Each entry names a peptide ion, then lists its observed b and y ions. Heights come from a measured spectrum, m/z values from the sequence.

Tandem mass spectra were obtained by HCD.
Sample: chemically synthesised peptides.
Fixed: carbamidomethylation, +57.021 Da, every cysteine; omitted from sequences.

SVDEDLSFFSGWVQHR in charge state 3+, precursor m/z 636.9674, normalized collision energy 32
175.119/490 = y1
187.108/779 = b2
302.135/230 = b3
312.178/230 = y2
435.222/60 = y7^2
440.236/340 = y3
508.757/120 = y8^2
539.305/350 = y4
582.291/160 = y9^2
625.807/200 = y10^2
682.349/190 = y11^2
725.384/200 = y5
739.862/130 = y12^2
782.406/460 = y6
804.384/90 = y13^2
861.897/370 = y14^2
869.438/999 = y7
1016.506/859 = y8
1163.574/430 = y9
1250.607/390 = y10

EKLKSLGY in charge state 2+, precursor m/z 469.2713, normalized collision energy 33
182.081/999 = y1
239.103/869 = y2
258.145/110 = b2
352.187/50 = y3
371.229/120 = b3
378.734/40 = b7^2
404.750/170 = y7^2
439.219/70 = y4
499.324/80 = b4
567.314/370 = y5
586.356/20 = b5
680.398/440 = y6
699.440/30 = b6
756.461/70 = b7
808.493/30 = y7

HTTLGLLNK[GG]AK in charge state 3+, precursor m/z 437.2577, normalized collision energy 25
147.113/90 = y1
218.150/160 = y2
239.114/70 = b2
255.637/10 = b5^2
287.669/40 = y4^2
312.179/20 = b6^2
340.162/60 = b3
344.211/170 = y5^2
368.721/20 = b7^2
453.246/40 = b4
460.288/230 = y3
510.267/649 = b5
546.812/40 = b9^2
574.331/999 = y4
582.330/30 = b10^2
623.351/879 = b6
687.415/330 = y5
736.435/100 = b7
850.478/20 = b8
857.520/30 = y7

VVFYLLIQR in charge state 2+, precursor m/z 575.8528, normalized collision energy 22
175.119/30 = y1
199.144/500 = b2
303.178/90 = y2
346.213/150 = b3
416.262/210 = y3
476.784/380 = y7^2
509.276/70 = b4
526.319/30 = y8^2
529.346/250 = y4
622.360/90 = b5
642.430/300 = y5
735.444/30 = b6
805.493/330 = y6
952.561/999 = y7
1051.630/30 = y8

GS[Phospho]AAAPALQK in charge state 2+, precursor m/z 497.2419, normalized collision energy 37
147.113/140 = y1
225.027/20 = b2
275.171/220 = y2
278.676/80 = y5^2
296.064/20 = b3
388.255/180 = y3
459.293/100 = y4
556.345/999 = y5
627.382/360 = y6
698.420/300 = y7
769.457/20 = y8

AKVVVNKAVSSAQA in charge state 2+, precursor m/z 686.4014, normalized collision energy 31
200.139/999 = b2
218.114/450 = y2
289.151/170 = y3
299.208/529 = b3
398.276/400 = b4
463.215/100 = y5
497.345/290 = b5
577.848/120 = b12^2
611.388/120 = b6
641.878/350 = b13^2
810.520/190 = b8
875.458/370 = y9
909.588/240 = b9
974.527/539 = y10
1073.595/539 = y11
1083.652/300 = b11
1154.689/300 = b12
1172.663/519 = y12

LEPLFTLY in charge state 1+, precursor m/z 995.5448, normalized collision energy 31
243.134/759 = b2
295.165/410 = y2
340.187/999 = b3
453.271/719 = b4
600.339/370 = b5
701.387/430 = b6
753.418/729 = y6

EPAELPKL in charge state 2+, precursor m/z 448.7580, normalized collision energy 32
132.102/50 = y1
260.197/280 = y2
298.140/30 = b3
357.250/999 = y3
384.237/80 = y7^2
470.334/330 = y4
599.376/90 = y5
670.413/230 = y6
767.466/10 = y7

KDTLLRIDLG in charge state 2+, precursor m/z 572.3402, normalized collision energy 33
189.123/358 = y2
244.129/396 = b2
304.150/19 = y3
345.177/94 = b3
364.227/57 = b6^2
420.769/57 = b7^2
458.261/57 = b4
478.282/698 = b8^2
534.824/189 = b9^2
571.345/38 = b5
573.336/207 = y5
686.420/415 = y6
727.446/57 = b6
799.504/283 = y7
840.530/38 = b7
900.551/811 = y8
955.557/75 = b8
1015.578/999 = y9

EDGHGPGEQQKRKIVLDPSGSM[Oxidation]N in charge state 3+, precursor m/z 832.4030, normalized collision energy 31
133.061/150 = y1
280.096/460 = y2
367.128/170 = y3
424.150/90 = y4
439.157/250 = b4
496.179/230 = b5
511.182/40 = y5
608.234/829 = y6
723.261/70 = y7
779.295/40 = b8
780.898/50 = b14^2
830.432/110 = b15^2
886.974/210 = b16^2
944.487/999 = b17^2
993.014/40 = b18^2
1000.515/90 = y18^2
1029.026/150 = y19^2
1036.530/100 = b19^2
1065.040/150 = b20^2
1108.556/140 = b21^2
1182.074/40 = b22^2

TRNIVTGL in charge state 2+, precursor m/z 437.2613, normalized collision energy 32
132.102/799 = y1
189.123/859 = y2
258.156/70 = b2
290.171/300 = y3
343.203/60 = b6^2
371.714/20 = b7^2
372.199/360 = b3
485.283/969 = b4
584.352/999 = b5
685.399/430 = b6
742.421/549 = b7

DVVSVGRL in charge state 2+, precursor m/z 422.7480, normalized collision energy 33
215.103/400 = b2
288.203/30 = y2
314.171/30 = b3
345.224/150 = y3
401.203/10 = b4
444.293/210 = y4
531.325/999 = y5
630.393/799 = y6

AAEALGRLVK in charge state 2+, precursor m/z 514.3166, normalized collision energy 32
143.081/839 = b2
147.113/430 = y1
246.181/120 = y2
272.124/649 = b3
335.188/140 = b7^2
343.161/380 = b4
359.265/40 = y3
378.758/250 = y7^2
391.730/60 = b8^2
441.264/10 = b9^2
443.279/609 = y8^2
456.245/40 = b5
478.798/519 = y9^2
515.366/50 = y4
572.388/969 = y5
669.368/150 = b7
685.472/859 = y6
756.509/999 = y7
782.452/260 = b8
881.520/360 = b9
885.552/599 = y8
956.589/50 = y9